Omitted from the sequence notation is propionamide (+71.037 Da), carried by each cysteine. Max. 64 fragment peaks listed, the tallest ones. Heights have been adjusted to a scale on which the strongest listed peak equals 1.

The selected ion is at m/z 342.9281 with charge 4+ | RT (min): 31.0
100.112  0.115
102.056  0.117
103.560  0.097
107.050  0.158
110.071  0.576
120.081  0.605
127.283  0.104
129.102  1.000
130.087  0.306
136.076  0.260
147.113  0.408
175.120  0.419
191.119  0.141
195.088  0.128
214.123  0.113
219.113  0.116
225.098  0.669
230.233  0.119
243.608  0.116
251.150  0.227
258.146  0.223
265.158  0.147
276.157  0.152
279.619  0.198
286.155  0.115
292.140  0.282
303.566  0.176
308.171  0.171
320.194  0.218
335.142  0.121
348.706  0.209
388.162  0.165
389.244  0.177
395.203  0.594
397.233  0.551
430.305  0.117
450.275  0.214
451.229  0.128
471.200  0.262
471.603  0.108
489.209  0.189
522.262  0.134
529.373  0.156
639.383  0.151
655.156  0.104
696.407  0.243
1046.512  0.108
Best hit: SHYTSPGHIIEK (99%)
PTMs: none; Formula: C61H93N17O19; Monoisotopic mass: 1367.6834 Da; Error: -0.1 ppm; Intensity explained: 63%; Cleavages seen: 9 of 11; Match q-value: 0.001; Neutral mass: 1367.683 Da; Specificity: one end was not made by the enzyme; Order taken from the database: S1-H2, H8-I9
Annotation: {"147.113": "y(1)", "276.157": "y(2)", "389.244": "y(3)", "639.383": "y(5)", "320.194": "y(5)²⁺", "696.407": "y(6)", "348.706": "y(6)²⁺", "397.233": "y(7)²⁺", "265.158": "y(7)³⁺", "225.098": "b(2)", "388.162": "b(3)", "489.209": "b(4)", "129.102": "y(1)-H2O", "130.087": "y(1)-NH3", "258.146": "y(2)-H2O", "471.200": "b(4)-H2O", "279.619": "b(5)-H2O²⁺", "195.088": "internal GH", "251.150": "internal HI", "292.140": "internal PGH", "308.171": "internal GHI", "102.056": "imm E", "110.071": "imm H", "136.076": "imm Y"}

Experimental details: The sample was sourced from Bos taurus. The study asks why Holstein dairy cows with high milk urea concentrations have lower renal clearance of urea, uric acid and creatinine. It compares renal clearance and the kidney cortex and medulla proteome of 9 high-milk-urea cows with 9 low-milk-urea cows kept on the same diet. Sample conditions: strain: German Holstein; material: kidney cortex and medulla; medium: total mixed ration, 15% crude protein. Peptides were generated by digestion with trypsin. Measurements were performed with Q Exactive HF as the instrument.